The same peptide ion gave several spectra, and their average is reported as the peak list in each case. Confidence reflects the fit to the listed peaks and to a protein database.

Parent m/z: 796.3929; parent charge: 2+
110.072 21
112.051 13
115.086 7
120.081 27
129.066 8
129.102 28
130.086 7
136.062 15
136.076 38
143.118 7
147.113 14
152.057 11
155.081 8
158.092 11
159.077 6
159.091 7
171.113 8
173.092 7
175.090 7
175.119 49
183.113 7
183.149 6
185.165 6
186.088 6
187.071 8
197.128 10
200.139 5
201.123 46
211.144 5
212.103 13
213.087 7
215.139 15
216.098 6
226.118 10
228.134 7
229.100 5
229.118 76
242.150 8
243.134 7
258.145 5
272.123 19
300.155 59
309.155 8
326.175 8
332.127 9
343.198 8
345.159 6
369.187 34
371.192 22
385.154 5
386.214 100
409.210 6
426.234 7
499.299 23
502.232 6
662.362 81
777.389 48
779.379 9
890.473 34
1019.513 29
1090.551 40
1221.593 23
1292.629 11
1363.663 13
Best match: VEAAMAELN(deam)YIPNR (very high, 99%)
Modified residues: deamidation on N9
Formula: C69H110N18O23S
Residues the ladder does not order: V1-E2, P12-N13
Peak annotations:
- 136.08: imm. Y
- 158.09: y1-NH3
- 175.12: y1
- 183.15: int(IP-CO)
- 201.12: a2
- 211.14: int(IP)
- 212.10: int(PN)
- 215.14: int(EL-CO)
- 229.12: b2
- 243.13: int(EL)
- 272.12: int(EAA)
- 300.16: b3
- 332.13: int(MAE)
- 343.20: a4
- 345.16: int(AAMA)
- 369.19: y3-NH3
- 371.19: b4
- 386.21: y3
- 499.30: y4
- 502.23: b5
- 662.36: y5
- 777.39: y6
- 890.47: y7
- 1019.51: y8
- 1090.55: y9
- 1221.59: y10
- 1292.63: y11
- 1363.66: y12

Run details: Origin (species): Escherichia coli. Ions fragmented via HCD.